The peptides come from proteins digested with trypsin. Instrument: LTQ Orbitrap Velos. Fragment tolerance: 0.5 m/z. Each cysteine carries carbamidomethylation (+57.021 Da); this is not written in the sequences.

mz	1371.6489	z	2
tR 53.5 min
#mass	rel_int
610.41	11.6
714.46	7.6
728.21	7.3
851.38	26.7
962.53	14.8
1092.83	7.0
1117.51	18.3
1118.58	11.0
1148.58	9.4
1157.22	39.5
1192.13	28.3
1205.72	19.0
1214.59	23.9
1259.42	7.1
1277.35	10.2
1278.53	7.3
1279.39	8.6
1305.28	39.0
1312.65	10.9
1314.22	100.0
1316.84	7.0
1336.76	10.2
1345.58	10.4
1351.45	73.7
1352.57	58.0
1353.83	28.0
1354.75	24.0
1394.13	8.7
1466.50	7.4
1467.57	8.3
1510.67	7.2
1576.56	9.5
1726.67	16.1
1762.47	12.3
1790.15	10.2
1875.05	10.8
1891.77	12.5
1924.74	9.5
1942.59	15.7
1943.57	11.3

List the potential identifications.
1) DAKDKLESEMEDAYHEHQANLLR 99%

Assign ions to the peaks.
m/z 714.46: y(6)
m/z 851.38: y(7)
m/z 1117.51: y(9)
m/z 1351.45: y(11)
m/z 1466.50: y(12)
m/z 1726.67: y(14)
m/z 1942.59: y(16)
m/z 1092.83: y(18) 2+
m/z 1157.22: y(19) 2+
m/z 1214.59: y(20) 2+
m/z 1314.22: y(22) 2+
m/z 1762.47: b(15)
m/z 1891.77: b(16)
m/z 962.53: y(8)-H2O
m/z 1924.74: y(16)-H2O
m/z 1205.72: y(20)-H2O 2+
m/z 1305.28: y(22)-H2O 2+
m/z 1259.42: b(11)-NH3
m/z 1118.58: y(9) isotope
m/z 1352.57: y(11) isotope
m/z 1467.57: y(12) isotope
m/z 1943.57: y(16) isotope